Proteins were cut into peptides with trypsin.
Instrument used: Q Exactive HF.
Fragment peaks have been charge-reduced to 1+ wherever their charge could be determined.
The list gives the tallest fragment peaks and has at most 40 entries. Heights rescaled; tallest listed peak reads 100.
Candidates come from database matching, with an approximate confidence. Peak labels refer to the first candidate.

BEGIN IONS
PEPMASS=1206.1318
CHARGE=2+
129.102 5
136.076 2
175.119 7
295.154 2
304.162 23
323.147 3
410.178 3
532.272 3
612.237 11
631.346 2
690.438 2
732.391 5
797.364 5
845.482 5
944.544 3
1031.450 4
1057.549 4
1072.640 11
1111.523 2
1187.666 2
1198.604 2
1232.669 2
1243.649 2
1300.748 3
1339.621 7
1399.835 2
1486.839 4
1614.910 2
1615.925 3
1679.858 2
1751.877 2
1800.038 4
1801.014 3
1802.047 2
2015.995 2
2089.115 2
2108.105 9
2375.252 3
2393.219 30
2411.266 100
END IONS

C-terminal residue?
Arginine (R)

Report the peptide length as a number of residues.
Length: 23 residues.

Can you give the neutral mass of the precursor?
2410.249 Da, which is the difference m/z − 1.00728 multiplied by 2.

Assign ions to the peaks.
{"y1+": 175.12, "y2+": 304.16, "y4+": 532.27, "y5+": 631.35, "y6+": 732.39, "y7+": 845.48, "y8+": 944.54, "y9+": 1072.64, "y10+": 1187.67, "y11+": 1300.75, "y12+": 1399.84, "y13+": 1486.84, "y14+": 1614.91, "y16+": 1800.04, "y19+": 2089.12, "b4+": 323.15, "b5+": 410.18, "b7+": 612.24, "b9+": 797.36, "b12+": 1111.52, "b14+": 1339.62, "b17+": 1679.86, "b21+": 2108.11, "a4+": 295.15, "precursor+": 2411.27, "y14+ 13C": 1615.93}

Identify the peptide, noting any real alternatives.
AGGHSSDGKQSVLDKVITVLDER
Estimated probability: 99%
Alternative assignments: none close

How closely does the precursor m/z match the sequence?
The computed m/z is 1206.1299; the error is therefore +1.6 ppm.

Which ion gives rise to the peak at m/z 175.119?
The annotation at m/z 175.119 is y1+, which stands for the last residue (R), charge 1+.

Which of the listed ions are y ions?
y1, y2, y4, y5, y6, y7, y8, y9, y10, y11, y12, y13, y14, y16 and y19.